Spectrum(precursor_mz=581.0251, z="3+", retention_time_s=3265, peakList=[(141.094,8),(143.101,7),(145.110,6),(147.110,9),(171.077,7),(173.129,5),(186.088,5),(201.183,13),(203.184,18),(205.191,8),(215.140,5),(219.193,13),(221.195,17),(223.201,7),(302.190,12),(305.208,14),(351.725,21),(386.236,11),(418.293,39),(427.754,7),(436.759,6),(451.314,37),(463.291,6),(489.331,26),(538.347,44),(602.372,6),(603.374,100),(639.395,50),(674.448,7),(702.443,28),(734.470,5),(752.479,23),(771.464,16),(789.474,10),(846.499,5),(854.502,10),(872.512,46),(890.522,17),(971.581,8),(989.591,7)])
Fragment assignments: 186.09 is internal-AN; 305.21 is cleaved tag; 418.29 is b_1+; 451.31 is y_1+; 489.33 is b_2+; 538.35 is y_2+; 603.37 is b_3+; 639.40 is y_3+; 674.45 is a_4+; 702.44 is b_4+; 734.47 is y_4-H2O+; 752.48 is y_4+; 771.46 is b_5-H2O+; 789.47 is b_5+; 872.51 is b_6-H2O+; 890.52 is b_6+; 971.58 is b_7-H2O+; 989.59 is b_7+
Best match: [iTRAQ8plex]-LANVSTVLTSK[iTRAQ8plex]
Confidence in the match: high
Formula: C63[13C]14H137N19[15N]2O23
Mass error: -4.1 ppm
Intensity explained: 70%
Bonds covered: 10 of 10
Precursor neutral mass: 1740.053 Da
Order not fixed by the main ion series: none

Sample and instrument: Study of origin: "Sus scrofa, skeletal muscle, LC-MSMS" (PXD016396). The sample was taken from Sus scrofa domesticus. Conditions of this sample: run type: fraction series; strain: Duroc x Landrace x Large White crossbred; material: longissimus dorsi skeletal muscle; multiplexed diets: control (1.31% lysine), lysine deficiency (0.83% lysine), lysine rescue, pooled reference; fraction: 10. The enzyme used for digestion was trypsin. The instrument in this experiment was Orbitrap Fusion; ions were fragmented by HCD.